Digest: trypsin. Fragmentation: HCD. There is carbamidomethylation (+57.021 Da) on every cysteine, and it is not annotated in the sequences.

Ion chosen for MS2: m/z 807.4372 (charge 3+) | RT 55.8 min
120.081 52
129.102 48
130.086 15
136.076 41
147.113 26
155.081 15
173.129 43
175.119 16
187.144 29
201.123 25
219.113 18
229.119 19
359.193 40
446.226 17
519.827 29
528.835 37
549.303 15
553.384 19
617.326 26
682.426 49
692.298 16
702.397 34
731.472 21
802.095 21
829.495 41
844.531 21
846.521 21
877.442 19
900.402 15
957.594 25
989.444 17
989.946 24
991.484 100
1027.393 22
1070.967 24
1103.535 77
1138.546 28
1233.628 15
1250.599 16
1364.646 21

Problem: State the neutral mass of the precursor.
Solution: Computed: 2419.290 Da. Method: (m/z − 1.00728) × 3.

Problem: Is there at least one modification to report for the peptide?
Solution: None to report.

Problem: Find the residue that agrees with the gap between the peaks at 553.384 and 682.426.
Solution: It works out to 129.042, which fits glutamate (E) (residue mass 129.043).

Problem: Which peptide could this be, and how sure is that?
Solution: {"GRLIIEFKVNFPENGFLSPDK": "confident"}

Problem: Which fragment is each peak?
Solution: 120.08 imm F, 129.10 y1-H2O, 130.09 y1-NH3, 147.11 y1, 173.13 int LS-CO, 201.12 int LS, 359.19 y3, 446.23 y4, 519.83 b9-H2O++, 528.84 b9++, 553.38 b5, 682.43 b6, 829.50 b7, 877.44 y8, 957.59 b8, 1103.54 y10, 1250.60 y11, 1364.65 y12

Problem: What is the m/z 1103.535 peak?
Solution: Ion: y10. m/z: 1103.535. Corresponds to the last 10 residues (PENGFLSPDK), charge 1+.

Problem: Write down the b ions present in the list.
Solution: b5, b6, b7, b8 and b9.

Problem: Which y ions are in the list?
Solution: y1, y3, y4, y8, y10, y11 and y12.